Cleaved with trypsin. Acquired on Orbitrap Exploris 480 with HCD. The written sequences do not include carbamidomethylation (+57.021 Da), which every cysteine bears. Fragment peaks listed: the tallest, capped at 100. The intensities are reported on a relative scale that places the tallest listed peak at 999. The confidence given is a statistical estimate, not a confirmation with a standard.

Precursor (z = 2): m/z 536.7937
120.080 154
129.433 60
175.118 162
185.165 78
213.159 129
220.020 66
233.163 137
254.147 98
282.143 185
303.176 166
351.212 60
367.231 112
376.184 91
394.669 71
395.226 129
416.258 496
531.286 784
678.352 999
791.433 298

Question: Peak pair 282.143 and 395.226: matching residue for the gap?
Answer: The spacing of 113.083 matches leucine or isoleucine (L/I), whose residue mass is 113.084.

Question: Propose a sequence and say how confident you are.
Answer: (-17.03)-QAVLFDLGAR
ID confidence: 0.99
Competing matches: -

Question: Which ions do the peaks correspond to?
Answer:
175.118 y1 +R
303.176 y3 +GA
416.258 y4 +L
531.286 y5 +D
678.352 y6 +F
791.433 y7 +L
282.143 b3 +(-17.03)-QAV
395.226 b4 +L
254.147 a3
367.231 a4
185.165 VL-CO internal
213.159 VL internal
376.184 LFD internal
120.080 imm(F)

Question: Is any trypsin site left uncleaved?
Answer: Count: 0.

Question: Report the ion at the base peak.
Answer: m/z 678.352 is identified as y6, representing the last 6 residues (FDLGAR), charge 1+.

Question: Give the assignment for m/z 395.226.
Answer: Ion: b4. m/z: 395.226. Corresponds to the first 4 residues (QAVL), charge 1+.

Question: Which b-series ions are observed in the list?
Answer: b3 and b4.